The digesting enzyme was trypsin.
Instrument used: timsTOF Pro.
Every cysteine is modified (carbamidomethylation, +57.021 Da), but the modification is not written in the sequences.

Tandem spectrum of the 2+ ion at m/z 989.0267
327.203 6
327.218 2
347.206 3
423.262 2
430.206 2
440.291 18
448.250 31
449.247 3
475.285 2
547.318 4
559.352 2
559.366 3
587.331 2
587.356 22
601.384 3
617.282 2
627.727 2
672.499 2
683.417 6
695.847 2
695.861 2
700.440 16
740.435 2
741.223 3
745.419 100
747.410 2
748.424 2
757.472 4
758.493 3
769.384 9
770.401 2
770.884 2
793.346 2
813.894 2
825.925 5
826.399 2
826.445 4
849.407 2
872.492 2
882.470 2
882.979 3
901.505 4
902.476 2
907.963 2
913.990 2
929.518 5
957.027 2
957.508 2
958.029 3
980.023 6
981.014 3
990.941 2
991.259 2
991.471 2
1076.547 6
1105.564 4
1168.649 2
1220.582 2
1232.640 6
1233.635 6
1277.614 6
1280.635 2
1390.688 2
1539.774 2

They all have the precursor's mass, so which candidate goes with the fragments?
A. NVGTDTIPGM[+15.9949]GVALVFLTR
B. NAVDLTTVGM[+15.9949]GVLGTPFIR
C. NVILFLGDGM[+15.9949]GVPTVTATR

C = NVILFLGDGM[+15.9949]GVPTVTATR. Totals of matched b and y ions: 1 for A, 0 for B and 22 for C.

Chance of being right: 99%
Fragment assignments: 327.203 [b(3)], 347.206 [y(3)], 423.262 [b(4)-NH3], 440.291 [b(4)], 448.250 [y(4)], 547.318 [y(5)], 587.356 [b(5)], 683.417 [b(6)-NH3], 695.847 [y(14)++], 700.440 [b(6)], 740.435 [b(7)-NH3], 745.419 [y(7)], 757.472 [b(7)], 769.384 [y(15)++], 825.925 [y(16)++], 872.492 [b(8)], 882.470 [y(17)++], 882.979 [y(17)++ isotope], 901.505 [y(9)], 929.518 [b(9)], 957.027 [p-CH4SO++], 980.023 [p-H2O++], 1076.547 [b(10)], 1105.564 [y(11)], 1220.582 [y(12)], 1232.640 [b(12)], 1233.635 [b(12) isotope], 1277.614 [y(13)], 1390.688 [y(14)]